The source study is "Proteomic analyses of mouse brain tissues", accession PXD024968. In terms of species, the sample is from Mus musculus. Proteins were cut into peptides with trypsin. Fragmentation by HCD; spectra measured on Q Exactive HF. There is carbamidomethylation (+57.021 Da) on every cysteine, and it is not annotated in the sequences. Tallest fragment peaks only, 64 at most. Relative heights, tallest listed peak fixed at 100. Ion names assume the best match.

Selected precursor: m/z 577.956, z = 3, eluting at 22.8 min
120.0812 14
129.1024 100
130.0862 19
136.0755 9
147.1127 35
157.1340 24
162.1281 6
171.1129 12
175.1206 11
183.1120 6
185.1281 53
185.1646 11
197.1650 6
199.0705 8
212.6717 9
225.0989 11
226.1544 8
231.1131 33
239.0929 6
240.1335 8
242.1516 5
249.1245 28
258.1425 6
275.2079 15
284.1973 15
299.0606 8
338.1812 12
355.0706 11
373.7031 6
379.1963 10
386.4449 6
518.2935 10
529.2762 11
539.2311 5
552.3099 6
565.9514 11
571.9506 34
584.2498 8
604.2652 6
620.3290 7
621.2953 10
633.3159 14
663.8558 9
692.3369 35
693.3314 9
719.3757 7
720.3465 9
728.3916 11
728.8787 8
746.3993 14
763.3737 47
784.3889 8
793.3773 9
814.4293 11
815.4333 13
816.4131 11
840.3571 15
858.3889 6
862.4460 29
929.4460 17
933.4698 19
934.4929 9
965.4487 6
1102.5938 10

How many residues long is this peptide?
Residues: 14.

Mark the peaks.
120.0812 immonium F, 129.1024 y1-H2O, 130.0862 y1-NH3, 147.1127 y1, 249.1245 a2, 275.2079 y2, 338.1812 int SHL, 373.7031 y6++, 518.2935 y4, 571.9506 p-H2O+++, 620.3290 y10++, 633.3159 y5, 663.8558 y11++, 719.3757 y12-H2O++, 728.3916 y6-H2O, 746.3993 y6, 793.3773 b13++, 840.3571 b7-H2O, 1102.5938 y9

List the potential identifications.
{"EFESHLDKLDNEKK": "99%"}

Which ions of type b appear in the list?
b13.

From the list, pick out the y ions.
y1, y2, y4, y5, y6, y9, y10 and y11.

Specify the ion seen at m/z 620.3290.
The ion y10++ accounts for m/z 620.3290: the last 10 residues (HLDKLDNEKK), charge 2+.